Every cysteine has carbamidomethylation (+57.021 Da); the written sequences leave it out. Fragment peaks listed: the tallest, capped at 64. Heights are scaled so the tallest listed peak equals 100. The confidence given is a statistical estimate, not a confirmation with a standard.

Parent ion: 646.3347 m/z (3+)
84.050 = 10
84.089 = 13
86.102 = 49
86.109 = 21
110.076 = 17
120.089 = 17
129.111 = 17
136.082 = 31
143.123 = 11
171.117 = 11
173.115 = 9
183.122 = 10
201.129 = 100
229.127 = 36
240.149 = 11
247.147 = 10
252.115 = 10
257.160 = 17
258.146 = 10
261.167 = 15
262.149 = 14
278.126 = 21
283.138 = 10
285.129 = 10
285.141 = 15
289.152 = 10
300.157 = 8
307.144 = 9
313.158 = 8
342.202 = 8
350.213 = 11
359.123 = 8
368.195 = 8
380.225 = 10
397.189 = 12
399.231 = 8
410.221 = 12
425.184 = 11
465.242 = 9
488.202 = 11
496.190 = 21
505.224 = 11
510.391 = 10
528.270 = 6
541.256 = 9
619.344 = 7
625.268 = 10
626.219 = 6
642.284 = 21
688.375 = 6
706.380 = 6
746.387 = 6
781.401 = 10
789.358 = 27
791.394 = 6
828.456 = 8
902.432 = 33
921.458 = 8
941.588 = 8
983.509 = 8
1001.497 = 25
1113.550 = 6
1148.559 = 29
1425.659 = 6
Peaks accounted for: 342.202 [b3], 399.231 [b4], 425.184 [internal GGYF], 488.202 [y4-NH3], 505.224 [y4], 625.268 [y5-NH3], 642.284 [y5], 789.358 [y6], 902.432 [y7], 983.509 [y8-H2O], 1001.497 [y8], 1148.559 [y9], 1425.659 [y12]
Peptide call: DLLGIGGYFVLFHNEDK
Match confidence: 99%
Chemical formula: C91H133N21O26 | Matched intensity: 22% | Cleavages seen: 9 of 16 | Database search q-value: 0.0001

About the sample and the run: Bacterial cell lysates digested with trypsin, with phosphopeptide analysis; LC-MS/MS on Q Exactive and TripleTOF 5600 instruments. Recorded for this sample: organism: Helicobacter pylori. The proteins had been digested by trypsin.